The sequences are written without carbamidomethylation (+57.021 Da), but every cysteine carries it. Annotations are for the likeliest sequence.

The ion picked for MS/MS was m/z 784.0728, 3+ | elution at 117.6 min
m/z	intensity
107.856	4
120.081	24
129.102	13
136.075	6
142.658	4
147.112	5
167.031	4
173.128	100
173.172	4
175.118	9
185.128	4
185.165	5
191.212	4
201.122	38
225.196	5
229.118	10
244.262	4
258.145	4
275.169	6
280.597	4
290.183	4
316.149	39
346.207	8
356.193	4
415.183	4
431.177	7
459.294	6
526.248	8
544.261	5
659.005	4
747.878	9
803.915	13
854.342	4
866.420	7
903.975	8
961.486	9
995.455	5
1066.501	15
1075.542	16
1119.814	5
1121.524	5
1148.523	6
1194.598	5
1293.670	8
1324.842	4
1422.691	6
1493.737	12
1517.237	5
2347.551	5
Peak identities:
* 173.128 = a2+
* 316.149 = b3+
* 201.122 = b2+
* 1075.542 = y19++
* 1066.501 = y9+
* 129.102 = y1-H2O+
* 803.915 = y14++
* 1493.737 = y13+
* 229.118 = internal LD
* 961.486 = y17++
* 346.207 = y3+
* 1293.670 = y11+
* 526.248 = b5-H2O+
* 903.975 = y16++
* 866.420 = y7+
* 431.177 = internal DLDS
* 136.075 = Imm-Y
* 1422.691 = y12+
* 459.294 = y4+
* 275.169 = y2+
* 544.261 = b5+
* 147.112 = y1+
* 995.455 = y8+
* 1194.598 = y10+
* 185.128 = internal IA
* 258.145 = y2-NH3+
Best hit: SLDLDSIIAEVKAQ(+0.98)YEDIAQK
Certainty: confident
PTMs: deamidation on Q14
Calculated mass: 2349.1951 Da
Explained intensity: 73%
Backbone bonds with an ion: 16 of 20
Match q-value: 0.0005
Precursor neutral mass: 2349.197 Da
Residues whose order the peaks leave open: S1-L2, S6-I7, Y15-D17

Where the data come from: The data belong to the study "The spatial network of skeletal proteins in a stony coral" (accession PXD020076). The material is from Stylophora pistillata. enzyme=trypsin. Tandem mass spectra were obtained on Q Exactive HF.